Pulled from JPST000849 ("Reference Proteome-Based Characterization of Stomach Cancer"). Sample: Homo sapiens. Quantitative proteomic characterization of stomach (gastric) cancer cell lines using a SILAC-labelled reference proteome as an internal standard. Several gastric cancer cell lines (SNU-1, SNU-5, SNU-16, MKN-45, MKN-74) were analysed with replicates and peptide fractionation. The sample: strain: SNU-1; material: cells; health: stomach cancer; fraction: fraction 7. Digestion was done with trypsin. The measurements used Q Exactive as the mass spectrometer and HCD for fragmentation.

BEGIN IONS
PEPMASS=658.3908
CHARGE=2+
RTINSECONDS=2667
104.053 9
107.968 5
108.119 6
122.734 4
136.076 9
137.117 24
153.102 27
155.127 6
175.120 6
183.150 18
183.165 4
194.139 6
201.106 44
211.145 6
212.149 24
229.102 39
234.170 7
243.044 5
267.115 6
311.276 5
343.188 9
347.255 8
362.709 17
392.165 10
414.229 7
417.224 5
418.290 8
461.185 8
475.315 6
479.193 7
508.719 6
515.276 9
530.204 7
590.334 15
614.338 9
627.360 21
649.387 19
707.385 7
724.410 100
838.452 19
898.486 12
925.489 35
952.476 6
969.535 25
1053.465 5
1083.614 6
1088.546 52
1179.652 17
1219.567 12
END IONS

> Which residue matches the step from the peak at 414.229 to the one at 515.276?
Measured gap 101.047 versus residue mass 101.048: a match to threonine (T).

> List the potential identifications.
K(+8.01)PIAGQVVTAMGK(+8.01) - 0.99

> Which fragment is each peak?
y1 = 155.127; y2 = 212.149; y3 = 343.188; y4 = 414.229; y5 = 515.276; y6 = 614.338; y9 = 898.486; y10 = 969.535; y12 = 1179.652; y12++ = 590.334; b2 = 234.170; b3 = 347.255; b4 = 418.290; b5 = 475.315; y1-H2O = 137.117; y2-H2O = 194.139; precursor-H2O++ = 649.387; Imm-M = 104.053

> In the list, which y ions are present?
y1, y2, y3, y4, y5, y6, y9, y10 and y12.

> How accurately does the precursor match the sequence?
With a calculated m/z of 658.3905, the error comes to +0.5 ppm.